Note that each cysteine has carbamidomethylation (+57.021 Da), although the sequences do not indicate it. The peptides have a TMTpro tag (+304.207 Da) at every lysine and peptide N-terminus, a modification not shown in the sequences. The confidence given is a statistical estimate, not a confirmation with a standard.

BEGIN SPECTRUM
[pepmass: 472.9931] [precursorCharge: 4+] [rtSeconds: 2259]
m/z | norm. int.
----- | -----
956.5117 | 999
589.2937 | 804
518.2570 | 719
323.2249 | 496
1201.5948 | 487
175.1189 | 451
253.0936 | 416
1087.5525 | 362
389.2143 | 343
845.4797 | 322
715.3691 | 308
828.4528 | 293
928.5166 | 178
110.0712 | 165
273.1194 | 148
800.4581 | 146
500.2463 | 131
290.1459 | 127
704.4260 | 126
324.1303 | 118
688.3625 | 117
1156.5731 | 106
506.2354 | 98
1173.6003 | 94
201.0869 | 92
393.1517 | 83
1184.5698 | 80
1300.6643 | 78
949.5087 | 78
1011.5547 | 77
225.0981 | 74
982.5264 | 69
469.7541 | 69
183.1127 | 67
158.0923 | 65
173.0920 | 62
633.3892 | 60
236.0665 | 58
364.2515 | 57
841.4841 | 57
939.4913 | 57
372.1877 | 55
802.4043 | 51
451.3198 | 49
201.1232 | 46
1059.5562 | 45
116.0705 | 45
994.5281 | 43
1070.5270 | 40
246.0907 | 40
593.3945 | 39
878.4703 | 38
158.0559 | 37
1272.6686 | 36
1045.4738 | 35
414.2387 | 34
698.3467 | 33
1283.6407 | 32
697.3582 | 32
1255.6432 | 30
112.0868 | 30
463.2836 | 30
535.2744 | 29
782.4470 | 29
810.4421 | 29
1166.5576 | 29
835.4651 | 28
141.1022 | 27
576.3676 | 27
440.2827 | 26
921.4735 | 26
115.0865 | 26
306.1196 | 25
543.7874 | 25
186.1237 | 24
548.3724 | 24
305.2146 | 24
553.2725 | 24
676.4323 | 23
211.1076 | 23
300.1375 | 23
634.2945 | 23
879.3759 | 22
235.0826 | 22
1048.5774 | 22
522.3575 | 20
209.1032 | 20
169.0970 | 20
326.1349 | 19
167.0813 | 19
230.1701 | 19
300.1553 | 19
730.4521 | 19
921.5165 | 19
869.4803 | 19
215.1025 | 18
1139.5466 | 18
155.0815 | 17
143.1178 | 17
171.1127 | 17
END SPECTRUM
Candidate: DHASIQMNVAEVDR
Confidence in the match: 99%
Close rivals: none found
Theoretical neutral mass: 1887.9434 Da
Error: -0.0 ppm
Bonds covered: 10 of 13
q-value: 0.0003
Precursor neutral mass: 1887.943 Da
Fragment annotation: {"Imm-H": 110.0712, "Imm-R-NH3": 112.0868, "int(VA-CO)": 143.1178, "y1-NH3": 158.0923, "int(VA)": 171.1127, "int(AE-CO)": 173.0920, "y1": 175.1189, "int(SI-H2O)": 183.1127, "int(AE)": 201.0869, "int(SI)": 201.1232, "int(HA)": 209.1032, "int(VD)": 215.1025, "int(MN)": 246.0907, "y2-NH3": 273.1194, "y2": 290.1459, "int(VAE)": 300.1553, "intact tag": 305.2146, "y3-NH3": 372.1877, "y3": 389.2143, "b6-H2O^2": 469.7541, "y4-H2O": 500.2463, "y4": 518.2570, "b7-H2O^2": 535.2744, "y5": 589.2937, "y6": 688.3625, "b4-H2O": 697.3582, "b4": 715.3691, "a5": 800.4581, "y7": 802.4043, "b5-H2O": 810.4421, "b5": 828.4528, "a6": 928.5166, "b6-NH3": 939.4913, "b6": 956.5117, "a7": 1059.5562, "b7-NH3": 1070.5270, "b7": 1087.5525, "y10-H2O": 1156.5731, "a8": 1173.6003, "b8-NH3": 1184.5698, "b8": 1201.5948, "a9": 1272.6686, "b9-NH3": 1283.6407, "b9": 1300.6643}

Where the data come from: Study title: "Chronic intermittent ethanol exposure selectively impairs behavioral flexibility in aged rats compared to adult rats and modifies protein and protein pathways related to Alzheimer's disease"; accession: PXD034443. The sample was taken from Rattus norvegicus. Sample conditions: material: hippocampus; time: young adult (8 weeks old at start); tmt mix: ethanol gavage and water gavage rats; fraction: 15. The enzyme used for digestion was trypsin. What were the spectra measured on? Q Exactive HF.